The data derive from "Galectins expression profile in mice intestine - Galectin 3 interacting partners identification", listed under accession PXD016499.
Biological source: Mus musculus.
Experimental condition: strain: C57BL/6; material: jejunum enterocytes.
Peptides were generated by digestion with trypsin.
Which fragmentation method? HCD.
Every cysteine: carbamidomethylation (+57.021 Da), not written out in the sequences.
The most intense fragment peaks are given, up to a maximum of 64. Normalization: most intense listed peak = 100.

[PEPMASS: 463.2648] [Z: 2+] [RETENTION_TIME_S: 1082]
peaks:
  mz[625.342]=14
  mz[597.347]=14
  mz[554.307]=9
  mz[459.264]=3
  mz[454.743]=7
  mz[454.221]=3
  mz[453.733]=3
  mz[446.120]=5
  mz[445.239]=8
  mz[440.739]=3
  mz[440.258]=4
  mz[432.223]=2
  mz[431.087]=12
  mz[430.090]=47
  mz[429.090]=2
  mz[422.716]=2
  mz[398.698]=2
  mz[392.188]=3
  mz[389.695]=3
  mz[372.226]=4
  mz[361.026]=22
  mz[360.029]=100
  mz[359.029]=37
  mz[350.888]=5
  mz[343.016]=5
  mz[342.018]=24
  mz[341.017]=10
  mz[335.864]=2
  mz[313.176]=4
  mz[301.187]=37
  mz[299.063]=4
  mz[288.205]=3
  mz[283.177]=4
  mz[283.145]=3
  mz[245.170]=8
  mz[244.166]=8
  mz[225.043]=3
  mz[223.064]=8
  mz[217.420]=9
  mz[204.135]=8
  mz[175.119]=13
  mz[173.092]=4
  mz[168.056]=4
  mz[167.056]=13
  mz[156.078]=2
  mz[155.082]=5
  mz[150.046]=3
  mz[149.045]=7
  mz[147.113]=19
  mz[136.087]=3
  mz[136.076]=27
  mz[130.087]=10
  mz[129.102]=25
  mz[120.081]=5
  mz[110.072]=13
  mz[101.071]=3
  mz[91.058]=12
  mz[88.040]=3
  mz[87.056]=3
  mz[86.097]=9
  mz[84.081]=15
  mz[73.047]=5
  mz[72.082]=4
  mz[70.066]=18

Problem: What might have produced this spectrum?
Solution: RSPVNAPGK
Assignment confidence: very strong, 99%

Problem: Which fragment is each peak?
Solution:
ion	m/z
y1	147.113
y2	204.135
y3	301.187
y4	372.226
b4	440.258
b5	554.307
b6	625.342
b6++	313.176
y1-H2O	129.102
y1-NH3	130.087
y3-H2O	283.177
a6	597.347
Imm-P	70.066
Imm-V	72.082
Imm-K-NH3	84.081
Imm-N	87.056

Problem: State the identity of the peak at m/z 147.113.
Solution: For m/z 147.113, the assignment is y1: the last residue (K), charge 1+.

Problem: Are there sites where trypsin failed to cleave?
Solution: The chain stayed uncut after R1, which makes 1.

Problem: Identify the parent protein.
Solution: Molybdenum cofactor sulfurase (Mocos, Q14CH1), residues 224 to 232.

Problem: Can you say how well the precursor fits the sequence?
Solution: The calculated value is m/z 463.2643, and the resulting error is +1.0 ppm.